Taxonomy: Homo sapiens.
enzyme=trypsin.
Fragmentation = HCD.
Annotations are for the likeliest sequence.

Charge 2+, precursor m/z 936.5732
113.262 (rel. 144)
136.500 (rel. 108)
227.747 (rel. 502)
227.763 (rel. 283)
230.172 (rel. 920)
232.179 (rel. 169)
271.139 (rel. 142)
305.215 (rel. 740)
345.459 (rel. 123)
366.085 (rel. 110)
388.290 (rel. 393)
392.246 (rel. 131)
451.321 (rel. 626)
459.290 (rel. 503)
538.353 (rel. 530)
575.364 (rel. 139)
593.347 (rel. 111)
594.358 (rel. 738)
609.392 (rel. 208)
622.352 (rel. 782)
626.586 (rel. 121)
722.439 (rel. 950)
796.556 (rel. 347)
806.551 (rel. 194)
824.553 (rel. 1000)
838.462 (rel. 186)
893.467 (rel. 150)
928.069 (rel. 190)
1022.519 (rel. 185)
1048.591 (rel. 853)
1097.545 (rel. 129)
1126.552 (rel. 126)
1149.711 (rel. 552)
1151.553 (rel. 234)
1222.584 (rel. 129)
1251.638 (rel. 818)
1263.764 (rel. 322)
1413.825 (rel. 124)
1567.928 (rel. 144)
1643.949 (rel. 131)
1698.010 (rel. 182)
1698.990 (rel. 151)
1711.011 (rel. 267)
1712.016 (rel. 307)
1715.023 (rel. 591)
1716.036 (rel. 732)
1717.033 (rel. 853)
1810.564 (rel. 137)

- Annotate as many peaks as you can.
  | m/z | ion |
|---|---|
| 451.321 | y1+ |
| 538.353 | y2+ |
| 609.392 | y3+ |
| 838.462 | y5+ |
| 1048.591 | y7+ |
| 392.246 | b1+ |
| 824.553 | b2+ |
| 1149.711 | b5+ |
| 575.364 | b5++ |
| 1263.764 | b6+ |
| 806.551 | b2-H2O+ |
| 796.556 | a2+ |
| 928.069 | p-NH3++ |
| 305.215 | whole tag |

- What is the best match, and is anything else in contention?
  (tmtpro)-SK(tmtpro)PLDNASK(tmtpro) - confident